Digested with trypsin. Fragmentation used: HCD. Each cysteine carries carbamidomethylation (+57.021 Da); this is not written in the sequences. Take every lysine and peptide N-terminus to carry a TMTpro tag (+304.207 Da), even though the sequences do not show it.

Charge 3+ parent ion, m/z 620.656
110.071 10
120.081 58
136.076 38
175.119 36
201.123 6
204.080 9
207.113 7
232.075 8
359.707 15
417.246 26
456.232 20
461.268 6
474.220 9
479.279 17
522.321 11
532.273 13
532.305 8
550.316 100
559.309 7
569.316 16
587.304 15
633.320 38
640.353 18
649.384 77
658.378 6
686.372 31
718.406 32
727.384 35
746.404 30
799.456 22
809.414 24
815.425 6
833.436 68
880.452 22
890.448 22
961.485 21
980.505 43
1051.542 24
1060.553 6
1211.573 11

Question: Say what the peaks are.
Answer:
  175.119 y1
  417.246 y3
  532.273 y4
  633.320 y5
  746.404 y6
  833.436 y7
  980.505 y8
  1051.542 y9
  1211.573 y10
  479.279 b2
  550.316 b3
  649.384 b4
  809.414 b5
  880.452 b6
  815.425 y7-H2O
  461.268 b2-H2O
  532.305 b3-H2O
  522.321 a3
  201.123 internal SL
  204.080 internal CA-CO
  232.075 internal CA
  120.081 imm F

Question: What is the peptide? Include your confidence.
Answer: SSAVCAFSLTDIER
Assignment confidence: high, 99%
Also possible: none found

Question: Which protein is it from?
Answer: Semaphorin-4A (Sema4a, Q62178, Mus musculus), residues 335 to 348.